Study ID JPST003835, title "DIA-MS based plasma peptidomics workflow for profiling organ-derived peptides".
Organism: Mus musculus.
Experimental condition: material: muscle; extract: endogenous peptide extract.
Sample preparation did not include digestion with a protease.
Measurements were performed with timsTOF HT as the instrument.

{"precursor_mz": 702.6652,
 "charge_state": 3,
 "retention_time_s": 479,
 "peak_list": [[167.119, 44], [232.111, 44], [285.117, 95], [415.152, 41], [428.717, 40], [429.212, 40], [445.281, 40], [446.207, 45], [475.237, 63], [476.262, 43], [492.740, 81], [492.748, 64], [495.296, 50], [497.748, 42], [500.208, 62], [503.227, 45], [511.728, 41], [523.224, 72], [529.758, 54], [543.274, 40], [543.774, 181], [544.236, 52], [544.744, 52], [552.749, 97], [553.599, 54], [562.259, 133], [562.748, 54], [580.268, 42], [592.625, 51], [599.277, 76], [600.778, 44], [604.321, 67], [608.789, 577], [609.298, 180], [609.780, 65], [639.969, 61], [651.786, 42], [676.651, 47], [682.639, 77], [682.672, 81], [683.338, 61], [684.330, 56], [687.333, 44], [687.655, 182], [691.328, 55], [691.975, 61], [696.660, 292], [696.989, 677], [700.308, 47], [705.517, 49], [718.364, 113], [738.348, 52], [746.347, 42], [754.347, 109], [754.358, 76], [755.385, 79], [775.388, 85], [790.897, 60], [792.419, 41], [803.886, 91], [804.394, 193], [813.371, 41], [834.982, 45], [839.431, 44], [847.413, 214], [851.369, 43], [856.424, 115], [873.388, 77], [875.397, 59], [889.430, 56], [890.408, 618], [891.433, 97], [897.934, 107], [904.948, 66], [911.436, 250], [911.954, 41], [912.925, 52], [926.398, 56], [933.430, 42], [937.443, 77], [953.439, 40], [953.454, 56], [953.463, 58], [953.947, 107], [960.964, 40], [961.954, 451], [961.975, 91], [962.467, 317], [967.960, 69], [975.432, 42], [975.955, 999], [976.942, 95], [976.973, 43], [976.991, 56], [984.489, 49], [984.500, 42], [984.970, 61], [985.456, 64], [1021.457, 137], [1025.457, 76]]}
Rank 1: RVYGQGGGDMTQTRVSQEH
Assignment confidence: 99%
Alternative assignments: nothing close
Modified residues: none | Monoisotopic mass: 2104.9708 Da | Mass error: +1.4 ppm | Bonds covered: 15 of 18 | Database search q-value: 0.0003 | Observed mass: 2104.974 Da | Order not shown by the fragments: V2-G4
Ion assignments:
285.117 → y2
500.208 → y4
599.277 → y5
755.385 → y6
856.424 → y7
428.717 → y7^2+
984.489 → y8
492.748 → y8^2+
543.274 → y9^2+
608.789 → y10^2+
975.432 → y18^2+
476.262 → b4
604.321 → b5
718.364 → b7
775.388 → b8
890.408 → b9
1021.457 → b10
754.358 → b14^2+
803.886 → b15^2+
847.413 → b16^2+
911.436 → b17^2+
975.955 → b18^2+
738.348 → y6-NH3
873.388 → b9-NH3
552.749 → b11-H2O^2+
696.660 → p-H2O^3+
696.989 → p-NH3^3+